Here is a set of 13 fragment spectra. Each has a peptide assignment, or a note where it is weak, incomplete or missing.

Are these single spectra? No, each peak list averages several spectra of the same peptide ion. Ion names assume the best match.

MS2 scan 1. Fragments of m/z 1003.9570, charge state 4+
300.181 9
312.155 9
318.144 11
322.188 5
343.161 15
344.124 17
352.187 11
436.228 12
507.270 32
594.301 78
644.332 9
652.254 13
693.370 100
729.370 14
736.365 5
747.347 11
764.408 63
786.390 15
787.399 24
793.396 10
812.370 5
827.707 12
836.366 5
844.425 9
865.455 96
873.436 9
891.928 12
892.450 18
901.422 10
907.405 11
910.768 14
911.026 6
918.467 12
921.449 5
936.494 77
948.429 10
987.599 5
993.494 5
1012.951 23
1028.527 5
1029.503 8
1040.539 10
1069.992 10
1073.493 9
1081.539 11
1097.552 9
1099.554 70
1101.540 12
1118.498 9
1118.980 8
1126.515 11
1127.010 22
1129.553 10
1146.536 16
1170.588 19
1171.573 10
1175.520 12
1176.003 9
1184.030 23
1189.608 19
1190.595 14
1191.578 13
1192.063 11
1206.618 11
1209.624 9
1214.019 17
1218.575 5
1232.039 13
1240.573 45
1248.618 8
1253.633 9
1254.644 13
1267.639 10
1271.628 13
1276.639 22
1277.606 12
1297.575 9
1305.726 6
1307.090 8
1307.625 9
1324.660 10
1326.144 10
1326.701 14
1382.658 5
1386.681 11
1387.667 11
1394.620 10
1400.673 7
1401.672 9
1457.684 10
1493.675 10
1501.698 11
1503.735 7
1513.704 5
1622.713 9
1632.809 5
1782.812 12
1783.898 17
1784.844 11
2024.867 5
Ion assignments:
693.370: y6+
865.455: y8+
594.301: y5+
936.494: y9+
1099.554: y10+
764.408: y7+
507.270: y4+
1170.588: y11+
1254.644: y12-NH3+
1271.628: y12+
918.467: y9-H2O+
436.228: y3+
1387.667: y24++
1784.844: y31++
1081.539: y10-H2O+
1493.675: y26-NH3++
1171.573: y11+ iso1
1069.992: b18++
1401.672: y13+ iso1
1253.633: y12-H2O+
1118.498: b19-H2O++
1176.003: b20-H2O++
1118.980: b19-NH3++
1307.090: b22++
1400.673: y13+
812.370: b14++
1513.704: y14-H2O+
322.188: y2+
1382.658: y13-H2O+
Peptide call: LDDTSSEFN[Deamidated]TQRVEC[Carbamidomethyl]LELDN[Deamidated]LMETAYATAVSANFR
Match confidence: very likely, 90%

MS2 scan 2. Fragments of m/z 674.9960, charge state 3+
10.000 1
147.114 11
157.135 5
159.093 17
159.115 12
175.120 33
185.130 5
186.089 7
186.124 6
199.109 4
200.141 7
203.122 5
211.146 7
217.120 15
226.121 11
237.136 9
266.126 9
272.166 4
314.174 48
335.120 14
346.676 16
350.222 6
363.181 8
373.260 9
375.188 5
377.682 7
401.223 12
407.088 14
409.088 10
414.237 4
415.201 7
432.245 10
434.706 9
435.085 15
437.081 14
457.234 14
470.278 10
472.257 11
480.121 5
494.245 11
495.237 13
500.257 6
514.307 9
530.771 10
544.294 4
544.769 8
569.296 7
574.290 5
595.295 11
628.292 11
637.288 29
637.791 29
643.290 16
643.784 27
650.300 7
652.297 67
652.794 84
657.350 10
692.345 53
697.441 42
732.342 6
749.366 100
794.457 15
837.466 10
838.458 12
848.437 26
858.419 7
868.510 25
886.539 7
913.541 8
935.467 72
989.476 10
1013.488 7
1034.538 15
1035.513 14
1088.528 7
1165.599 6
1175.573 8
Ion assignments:
749.366: y7+
935.467: y9+
692.345: y6+
175.120: y1+
848.437: y8+
159.093: W immonium
346.676: y6++
1034.538: y10+
495.237: b8++
494.245: y4+
226.121: b2-NH3+
595.295: y5+
544.769: b9++
1175.573: b10+
858.419: b7+
1088.528: b9+
415.201: b4+
732.342: y7-NH3+
574.290: y11-H2O++
375.188: y7++
Peptide call: KNGDKWEMVSVGPTTSMR
Match confidence: near certain, 99%

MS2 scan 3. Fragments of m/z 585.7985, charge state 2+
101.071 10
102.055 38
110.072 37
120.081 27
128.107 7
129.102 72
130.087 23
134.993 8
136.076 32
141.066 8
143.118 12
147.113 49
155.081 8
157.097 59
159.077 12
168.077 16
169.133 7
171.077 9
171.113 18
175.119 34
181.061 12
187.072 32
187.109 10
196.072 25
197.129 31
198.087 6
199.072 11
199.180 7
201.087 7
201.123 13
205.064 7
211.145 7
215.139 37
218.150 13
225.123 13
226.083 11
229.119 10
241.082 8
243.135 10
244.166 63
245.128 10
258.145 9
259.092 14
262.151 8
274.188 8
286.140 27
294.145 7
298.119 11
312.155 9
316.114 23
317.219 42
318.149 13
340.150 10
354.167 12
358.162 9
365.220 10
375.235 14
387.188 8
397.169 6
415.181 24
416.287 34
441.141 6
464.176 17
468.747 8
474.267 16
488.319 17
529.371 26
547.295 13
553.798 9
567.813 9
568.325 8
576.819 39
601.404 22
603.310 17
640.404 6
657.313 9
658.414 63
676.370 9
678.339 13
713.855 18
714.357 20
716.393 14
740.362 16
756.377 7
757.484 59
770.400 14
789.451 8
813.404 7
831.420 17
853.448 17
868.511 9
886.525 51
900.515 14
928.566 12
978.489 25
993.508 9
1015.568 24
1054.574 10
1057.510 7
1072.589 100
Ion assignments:
129.102: y1-H2O+
147.113: y1+
102.055: E immonium
120.081: F immonium
130.087: y1-NH3+
171.113: b2+
853.448: y7+
740.362: y6+
318.149: b3+
218.150: y2+
201.123: y2-NH3+
143.118: a2+
365.220: y3+
553.798: precursor-CH4SO++
993.508: y9-CH4SO+
676.370: y6-CH4SO+
789.451: y7-CH4SO+
1057.510: y9+
Peptide call: LGM[Oxidation]LEM[Oxidation]VFAK
Match confidence: very likely, 90%

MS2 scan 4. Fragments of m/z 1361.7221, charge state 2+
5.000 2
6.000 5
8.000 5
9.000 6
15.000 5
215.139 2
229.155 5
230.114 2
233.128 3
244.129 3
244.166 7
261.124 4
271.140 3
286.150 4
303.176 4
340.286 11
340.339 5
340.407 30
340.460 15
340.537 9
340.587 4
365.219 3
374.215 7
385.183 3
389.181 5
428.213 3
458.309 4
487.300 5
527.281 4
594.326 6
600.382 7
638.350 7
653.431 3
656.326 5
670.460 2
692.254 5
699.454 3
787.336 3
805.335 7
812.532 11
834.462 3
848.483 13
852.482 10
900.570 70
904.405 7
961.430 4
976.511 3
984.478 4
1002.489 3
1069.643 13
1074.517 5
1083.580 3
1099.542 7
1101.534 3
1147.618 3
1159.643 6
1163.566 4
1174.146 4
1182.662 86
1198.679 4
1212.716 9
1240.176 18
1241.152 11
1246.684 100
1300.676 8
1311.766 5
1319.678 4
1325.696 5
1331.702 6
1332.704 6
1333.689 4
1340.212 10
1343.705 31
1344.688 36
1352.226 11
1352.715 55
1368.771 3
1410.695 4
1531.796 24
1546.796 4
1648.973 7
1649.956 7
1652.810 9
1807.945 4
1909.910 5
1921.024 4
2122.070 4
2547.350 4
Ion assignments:
1352.715: precursor-H2O++
1069.643: y9+
812.532: y7+
374.215: y3+
600.382: y5+
487.300: y4+
1311.766: y11+
656.326: b6+
303.176: y2+
1174.146: y20-H2O++
1807.945: y15-H2O+
1198.679: y10+
1921.024: y16-H2O+
286.150: y2-NH3+
699.454: y6+
1083.580: y18++
1147.618: y19++
215.139: a2+
Peptide call: LEDAQVQLENN[Deamidated]RLEQELVLLAQR
Match confidence: toss-up, 60%
Next best: LEDAQVQ[Deamidated]LENNRLEQELVLLAQR [long shot, 25%]; LEDAQVQLEN[Deamidated]NRLEQELVLLAQR [long shot, 15%]

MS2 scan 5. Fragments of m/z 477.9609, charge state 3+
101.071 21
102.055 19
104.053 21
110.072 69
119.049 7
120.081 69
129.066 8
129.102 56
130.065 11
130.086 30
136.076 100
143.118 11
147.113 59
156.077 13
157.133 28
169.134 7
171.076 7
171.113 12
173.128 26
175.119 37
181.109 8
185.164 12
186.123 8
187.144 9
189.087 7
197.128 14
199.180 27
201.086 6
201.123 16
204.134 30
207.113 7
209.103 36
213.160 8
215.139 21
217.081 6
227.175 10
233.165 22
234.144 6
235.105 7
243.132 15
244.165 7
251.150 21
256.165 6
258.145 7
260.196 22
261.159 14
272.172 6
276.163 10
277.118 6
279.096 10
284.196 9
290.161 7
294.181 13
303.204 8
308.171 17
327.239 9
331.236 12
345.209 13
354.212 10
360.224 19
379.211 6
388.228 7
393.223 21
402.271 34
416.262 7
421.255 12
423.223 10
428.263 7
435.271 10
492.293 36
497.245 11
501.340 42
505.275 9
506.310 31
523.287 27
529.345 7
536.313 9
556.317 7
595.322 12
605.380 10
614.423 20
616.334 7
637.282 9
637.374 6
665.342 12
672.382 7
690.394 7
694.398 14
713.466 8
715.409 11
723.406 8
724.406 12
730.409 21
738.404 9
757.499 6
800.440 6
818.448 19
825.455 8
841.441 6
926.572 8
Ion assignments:
110.072: H immonium
147.113: y1+
129.102: y1-H2O+
501.340: y5+
402.271: y4+
506.310: b5+
130.086: y1-NH3+
157.133: a2+
260.196: y2+
393.223: internal ALHA
101.071: Q immonium
614.423: y6+
818.448: b8+
331.236: y3+
435.271: b4+
284.196: internal IVA
926.572: y9+
672.382: b7-H2O+
690.394: b7+
800.440: b8-H2O+
256.165: internal AAI
Peptide call: LALHAPSQIVAAIK
Match confidence: near certain, 99%

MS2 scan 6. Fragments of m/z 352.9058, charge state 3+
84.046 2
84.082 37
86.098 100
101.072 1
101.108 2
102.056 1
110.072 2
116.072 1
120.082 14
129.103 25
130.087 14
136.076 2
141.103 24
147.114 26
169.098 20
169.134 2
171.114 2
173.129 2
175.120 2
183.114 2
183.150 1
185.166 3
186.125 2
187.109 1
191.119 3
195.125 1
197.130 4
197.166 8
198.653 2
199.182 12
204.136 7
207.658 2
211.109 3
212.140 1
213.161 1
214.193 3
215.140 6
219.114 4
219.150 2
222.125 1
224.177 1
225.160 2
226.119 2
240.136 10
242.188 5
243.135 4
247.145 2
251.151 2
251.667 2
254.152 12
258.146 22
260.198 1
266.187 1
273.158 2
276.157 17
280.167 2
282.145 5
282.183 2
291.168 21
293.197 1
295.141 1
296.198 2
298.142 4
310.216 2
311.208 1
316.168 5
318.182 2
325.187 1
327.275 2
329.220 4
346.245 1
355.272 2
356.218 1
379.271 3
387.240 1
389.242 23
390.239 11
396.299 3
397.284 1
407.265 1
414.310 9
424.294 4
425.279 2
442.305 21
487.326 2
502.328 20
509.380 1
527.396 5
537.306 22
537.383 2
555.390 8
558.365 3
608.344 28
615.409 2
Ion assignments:
86.098: L/I immonium
84.082: K-NH3 immonium
147.114: y1+
129.103: y1-H2O+
389.242: y3+
258.146: y2-H2O+
442.305: b4+
502.328: y4+
276.157: y2+
130.087: y1-NH3+
390.239: y3+ iso1
414.310: a4+
555.390: b5+
215.140: internal LE-CO
242.188: b2+
527.396: a5+
243.135: internal LE
329.220: b3+
424.294: b4-H2O+
214.193: a2+
101.108: a1+
615.409: y5+
225.160: b2-NH3+
84.046: E-H2O immonium
425.279: b4-NH3+
537.383: b5-H2O+
251.667: y4++
356.218: internal LLE
224.177: b2-H2O+
311.208: b3-H2O+
195.125: y3++
102.056: E immonium
Peptide call: KLSILLLEK
Match confidence: near certain, 99%

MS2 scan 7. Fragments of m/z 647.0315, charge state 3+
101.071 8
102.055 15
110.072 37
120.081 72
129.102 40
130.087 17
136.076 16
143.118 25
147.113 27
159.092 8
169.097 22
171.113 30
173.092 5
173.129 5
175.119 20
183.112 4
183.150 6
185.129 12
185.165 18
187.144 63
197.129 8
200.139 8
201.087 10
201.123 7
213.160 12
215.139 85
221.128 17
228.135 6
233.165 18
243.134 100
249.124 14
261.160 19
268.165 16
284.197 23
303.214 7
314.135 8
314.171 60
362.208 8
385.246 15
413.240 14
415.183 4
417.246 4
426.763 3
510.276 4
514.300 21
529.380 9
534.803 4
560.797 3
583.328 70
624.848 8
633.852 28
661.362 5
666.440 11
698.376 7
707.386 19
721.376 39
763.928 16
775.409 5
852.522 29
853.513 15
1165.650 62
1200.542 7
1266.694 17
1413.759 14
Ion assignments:
243.134: b2+
215.139: a2+
120.081: F immonium
583.328: y9++
1165.650: y9+
314.171: b3+
129.102: y1-H2O+
110.072: H immonium
171.113: internal AV
852.522: y6+
633.852: y10++
147.113: y1+
143.118: internal AV-CO
284.197: internal AVI
261.160: internal IF
707.386: y11++
233.165: internal IF-CO
185.165: internal VI-CO
221.128: internal FT-CO
130.087: y1-NH3+
1266.694: y10+
763.928: y12++
385.246: a4+
102.055: E immonium
853.513: y6+ iso1
413.240: b4+
249.124: internal FT
1413.759: y11+
213.160: internal VI
666.440: y5+
201.087: internal EA
529.380: y4+
314.135: internal PTD
362.208: internal IFT
200.139: y3-NH3++
159.092: W immonium
624.848: y10-H2O++
303.214: y2+
698.376: y11-H2O++
173.092: internal EA-CO
534.803: y8++
415.183: internal TPTD
426.763: y6++
Peptide call: LEAVIFTPTDWHLLRK
Match confidence: near certain, 99%

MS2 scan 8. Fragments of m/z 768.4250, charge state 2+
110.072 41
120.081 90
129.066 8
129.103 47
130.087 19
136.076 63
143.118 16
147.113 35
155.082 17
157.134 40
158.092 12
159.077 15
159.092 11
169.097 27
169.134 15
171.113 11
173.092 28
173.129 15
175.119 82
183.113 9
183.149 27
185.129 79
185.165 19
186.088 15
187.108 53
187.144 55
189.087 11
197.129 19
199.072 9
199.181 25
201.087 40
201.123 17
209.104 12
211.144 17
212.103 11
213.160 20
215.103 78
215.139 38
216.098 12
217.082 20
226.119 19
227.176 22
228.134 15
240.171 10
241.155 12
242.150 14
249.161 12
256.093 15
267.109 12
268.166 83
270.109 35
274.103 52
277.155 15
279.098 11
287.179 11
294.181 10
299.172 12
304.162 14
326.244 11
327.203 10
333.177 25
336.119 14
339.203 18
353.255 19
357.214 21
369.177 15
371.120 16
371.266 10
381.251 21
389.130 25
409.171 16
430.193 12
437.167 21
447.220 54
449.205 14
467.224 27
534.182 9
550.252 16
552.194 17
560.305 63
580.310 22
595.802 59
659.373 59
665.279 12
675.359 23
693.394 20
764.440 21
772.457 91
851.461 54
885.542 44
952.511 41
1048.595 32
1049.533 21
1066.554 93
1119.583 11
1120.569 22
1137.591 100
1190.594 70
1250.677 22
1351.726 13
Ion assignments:
1137.591: y10+
1066.554: y9+
268.166: b3-H2O+
175.119: y1+
185.129: b2+
136.076: Y immonium
851.461: y7+
952.511: y8+
157.134: a2+
467.224: y3+
1250.677: y11+
580.310: y4+
1120.569: y10-NH3+
381.251: b4-H2O+
1049.533: y9-NH3+
357.214: internal ATLA
693.394: y5+
304.162: y2+
1351.726: y12+
158.092: y1-NH3+
299.172: internal LAN
1119.583: y10-H2O+
Peptide call: LATLANTSALLYER
Match confidence: near certain, 99%

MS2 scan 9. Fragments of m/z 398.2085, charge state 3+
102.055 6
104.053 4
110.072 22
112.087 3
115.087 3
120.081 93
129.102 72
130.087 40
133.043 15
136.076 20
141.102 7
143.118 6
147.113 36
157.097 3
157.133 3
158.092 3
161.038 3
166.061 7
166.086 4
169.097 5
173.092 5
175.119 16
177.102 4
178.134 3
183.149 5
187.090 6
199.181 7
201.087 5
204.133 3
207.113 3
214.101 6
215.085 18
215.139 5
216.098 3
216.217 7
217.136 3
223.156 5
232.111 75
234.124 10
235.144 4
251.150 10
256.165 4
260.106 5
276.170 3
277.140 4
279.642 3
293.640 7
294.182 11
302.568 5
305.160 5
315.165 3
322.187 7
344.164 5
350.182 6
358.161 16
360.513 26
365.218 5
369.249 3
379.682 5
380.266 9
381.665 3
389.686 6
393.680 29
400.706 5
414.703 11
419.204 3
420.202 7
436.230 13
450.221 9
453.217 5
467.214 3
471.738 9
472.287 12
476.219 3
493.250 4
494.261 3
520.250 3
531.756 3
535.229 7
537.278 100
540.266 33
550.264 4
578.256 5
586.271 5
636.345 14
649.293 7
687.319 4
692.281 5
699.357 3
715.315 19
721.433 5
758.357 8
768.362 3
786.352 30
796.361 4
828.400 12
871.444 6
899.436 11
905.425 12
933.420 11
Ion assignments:
120.081: F immonium
129.102: y1-H2O+
130.087: y1-NH3+
147.113: y1+
540.266: y8++
360.513: y8+++
110.072: H immonium
136.076: Y immonium
828.400: b6+
414.703: b6++
294.182: y2+
899.436: b7+
251.150: b2+
471.738: y7++
450.221: b7++
871.444: a7+
102.055: E immonium
350.182: b5++
578.256: internal RYEE
365.218: y3+
223.156: a2+
586.271: internal HRYE
276.170: y2-H2O+
768.362: y6-H2O+
699.357: b5+
531.756: y8-NH3++
112.087: R-NH3 immonium
494.261: y4+
Peptide call: LHRYEEAFK
Match confidence: near certain, 99%

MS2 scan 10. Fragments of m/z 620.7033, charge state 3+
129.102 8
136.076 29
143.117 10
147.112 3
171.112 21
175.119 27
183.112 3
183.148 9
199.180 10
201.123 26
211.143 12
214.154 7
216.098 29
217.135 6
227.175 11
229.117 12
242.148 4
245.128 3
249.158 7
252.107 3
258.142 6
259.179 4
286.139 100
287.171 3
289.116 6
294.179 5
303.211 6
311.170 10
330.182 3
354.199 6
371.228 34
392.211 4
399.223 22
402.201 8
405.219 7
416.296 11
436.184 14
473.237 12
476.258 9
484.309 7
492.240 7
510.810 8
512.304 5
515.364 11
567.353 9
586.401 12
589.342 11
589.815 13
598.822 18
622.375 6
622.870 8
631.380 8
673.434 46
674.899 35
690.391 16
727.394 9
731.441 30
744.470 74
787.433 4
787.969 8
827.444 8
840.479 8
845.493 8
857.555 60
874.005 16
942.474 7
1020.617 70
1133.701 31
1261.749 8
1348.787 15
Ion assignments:
286.139: b3+
744.470: y7+
1020.617: y9+
857.555: y8+
673.434: y6+
674.899: y12++
371.228: a4+
1133.701: y10+
731.441: y13++
136.076: Y immonium
216.098: internal SQ
175.119: y1+
201.123: internal LS
399.223: b4+
171.112: b2+
874.005: y16++
1348.787: y12+
586.401: y5+
229.117: internal DI
416.296: y3+
515.364: y4+
227.175: internal IL
143.117: a2+
199.180: internal IL-CO
727.394: b7+
567.353: y10++
622.870: y11-NH3++
1261.749: y11+
510.810: y9++
845.493: y15++
840.479: b8+
631.380: y11++
492.240: internal SQLY
214.154: internal QL-CO
484.309: a5+
258.142: a3+
303.211: y2+
622.375: y11-H2O++
512.304: b5+
242.148: internal QL
183.112: internal LS-H2O
Peptide call: LGDILSQLYLASAVLKR
Match confidence: near certain, 99%

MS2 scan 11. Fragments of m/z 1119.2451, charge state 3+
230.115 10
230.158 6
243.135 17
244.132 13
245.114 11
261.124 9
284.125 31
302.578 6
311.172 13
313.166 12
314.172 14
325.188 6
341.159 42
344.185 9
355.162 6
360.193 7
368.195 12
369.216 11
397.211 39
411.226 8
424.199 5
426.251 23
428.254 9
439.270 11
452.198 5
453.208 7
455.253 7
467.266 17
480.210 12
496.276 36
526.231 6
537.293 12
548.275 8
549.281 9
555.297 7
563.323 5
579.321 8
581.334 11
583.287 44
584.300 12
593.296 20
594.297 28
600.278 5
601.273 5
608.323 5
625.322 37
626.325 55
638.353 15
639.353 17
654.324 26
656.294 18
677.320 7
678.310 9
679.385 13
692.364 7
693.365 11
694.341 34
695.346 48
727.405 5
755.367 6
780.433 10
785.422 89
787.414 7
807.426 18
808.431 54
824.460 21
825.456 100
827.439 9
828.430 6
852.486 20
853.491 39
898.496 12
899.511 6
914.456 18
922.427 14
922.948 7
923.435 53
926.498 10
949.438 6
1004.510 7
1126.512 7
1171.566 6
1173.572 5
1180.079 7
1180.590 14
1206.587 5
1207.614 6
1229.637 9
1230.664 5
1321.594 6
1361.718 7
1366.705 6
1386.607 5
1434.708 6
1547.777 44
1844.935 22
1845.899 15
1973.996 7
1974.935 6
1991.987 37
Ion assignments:
785.422: y7+
1547.777: b15+
1991.987: b19+
1844.935: b18+
914.456: b18-NH3++
314.172: y3-H2O+
1180.590: b23++ iso1
898.496: y8+
581.334: b6-H2O+
1229.637: b24++
1361.718: b13+
1180.079: b23++
1973.996: b19-H2O+
922.948: b18++
899.511: y8+ iso1
1974.935: b19-NH3+
1171.566: b23-NH3++
Peptide call: LIDGTVFDSSVARGEPAEFPVNGVIPGWIEAL
Match confidence: toss-up, 60%

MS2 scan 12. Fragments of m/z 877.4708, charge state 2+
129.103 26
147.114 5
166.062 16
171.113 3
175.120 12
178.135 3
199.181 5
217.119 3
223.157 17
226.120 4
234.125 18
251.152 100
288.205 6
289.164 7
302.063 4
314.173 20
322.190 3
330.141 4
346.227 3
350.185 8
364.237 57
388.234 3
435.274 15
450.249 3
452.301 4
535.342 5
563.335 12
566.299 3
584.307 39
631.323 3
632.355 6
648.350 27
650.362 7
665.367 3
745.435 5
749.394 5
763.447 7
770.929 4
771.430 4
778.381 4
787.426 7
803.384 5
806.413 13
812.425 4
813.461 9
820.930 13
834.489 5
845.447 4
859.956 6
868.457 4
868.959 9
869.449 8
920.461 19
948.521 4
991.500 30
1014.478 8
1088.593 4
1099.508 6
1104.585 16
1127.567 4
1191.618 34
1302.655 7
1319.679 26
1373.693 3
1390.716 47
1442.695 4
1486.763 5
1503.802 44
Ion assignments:
251.152: b2+
364.237: b3+
1390.716: y13+
1503.802: y14+
1191.618: y11+
991.500: y9+
648.350: y5+
1319.679: y12+
920.461: y8+
223.157: a2+
1104.585: y10+
435.274: b4+
806.413: y7+
820.930: y15++
175.120: y1+
563.335: b5+
868.959: precursor-NH3++
869.449: precursor-NH3++ iso1
650.362: b6+
763.447: b7+
1302.655: y12-NH3+
289.164: y2+
632.355: b6-H2O+
834.489: b8+
745.435: b7-H2O+
749.394: y6+
535.342: a5+
1486.763: y14-NH3+
1088.593: b11-H2O+
812.425: y15-NH3++
1373.693: y13-NH3+
450.249: internal HLAQ
346.227: b3-H2O+
388.234: y3+
322.190: internal HLA
631.323: y5-NH3+
Peptide call: LHLAQSLANGTPYVNR
Match confidence: near certain, 99%

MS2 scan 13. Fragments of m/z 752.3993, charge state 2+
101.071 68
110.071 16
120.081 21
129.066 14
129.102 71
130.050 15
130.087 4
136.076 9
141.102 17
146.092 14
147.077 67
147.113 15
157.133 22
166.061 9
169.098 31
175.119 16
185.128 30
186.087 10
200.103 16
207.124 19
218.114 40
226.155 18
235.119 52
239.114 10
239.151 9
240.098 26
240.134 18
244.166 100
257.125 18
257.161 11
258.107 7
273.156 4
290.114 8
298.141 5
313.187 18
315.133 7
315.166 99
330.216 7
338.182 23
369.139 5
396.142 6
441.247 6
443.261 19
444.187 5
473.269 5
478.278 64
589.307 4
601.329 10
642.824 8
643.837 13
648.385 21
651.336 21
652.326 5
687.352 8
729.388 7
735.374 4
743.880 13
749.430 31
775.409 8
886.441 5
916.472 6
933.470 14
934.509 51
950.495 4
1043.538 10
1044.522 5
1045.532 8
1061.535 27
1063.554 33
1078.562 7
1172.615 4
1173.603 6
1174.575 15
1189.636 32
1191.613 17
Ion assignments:
315.166: y3+
101.071: Q immonium
147.077: y1+
218.114: y2+
1189.636: b11+
169.098: b2-NH3+
1061.535: b10+
120.081: F immonium
651.336: y12-NH3++
443.261: y4+
200.103: y2-H2O+
130.050: y1-NH3+
129.066: y1-H2O+
933.470: b9+
743.880: precursor-NH3++
643.837: b12++
601.329: b6+
1043.538: b10-H2O+
775.409: y7+
729.388: b7+
1173.603: b11-NH3+ iso1
886.441: y8-NH3+
298.141: y3-NH3+
473.269: b5+
1044.522: b10-NH3+
1172.615: b11-NH3+
273.156: b3+
Peptide call: KGSSLQQGFQKPAQ
Match confidence: near certain, 99%

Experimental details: organism=Escherichia coli. Frag. method: HCD.